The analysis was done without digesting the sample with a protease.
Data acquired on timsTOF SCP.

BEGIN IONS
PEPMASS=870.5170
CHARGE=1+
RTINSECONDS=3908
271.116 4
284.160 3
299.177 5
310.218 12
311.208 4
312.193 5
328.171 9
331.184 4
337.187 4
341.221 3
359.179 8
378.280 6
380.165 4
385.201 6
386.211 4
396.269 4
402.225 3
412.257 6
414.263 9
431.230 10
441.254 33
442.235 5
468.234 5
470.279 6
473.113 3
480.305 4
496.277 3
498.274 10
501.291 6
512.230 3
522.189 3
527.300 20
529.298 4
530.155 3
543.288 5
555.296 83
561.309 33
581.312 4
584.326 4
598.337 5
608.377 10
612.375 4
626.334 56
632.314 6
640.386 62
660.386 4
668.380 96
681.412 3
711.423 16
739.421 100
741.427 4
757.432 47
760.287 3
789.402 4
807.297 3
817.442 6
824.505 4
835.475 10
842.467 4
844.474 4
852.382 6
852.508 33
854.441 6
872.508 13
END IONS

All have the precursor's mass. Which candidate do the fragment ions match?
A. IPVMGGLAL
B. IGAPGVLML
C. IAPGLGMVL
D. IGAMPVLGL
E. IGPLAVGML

The answer is IPVMGGLAL, option A. Matched b and y ions by option: 9 for A, 3 for B, 2 for C, 2 for D and 3 for E.

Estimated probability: 99%
Ion assignments: b8 at 739.421, b7 at 668.380, b6 at 555.296, a7 at 640.386, y8 at 757.432, b4 at 441.254, y6 at 561.309, precursor-H2O at 852.508, a6 at 527.300, a8 at 711.423, b3 at 310.218, b5 at 498.274, int PVM at 328.171, int MGGL at 359.179, a5 at 470.279, int GGLA at 299.177, y7 at 660.386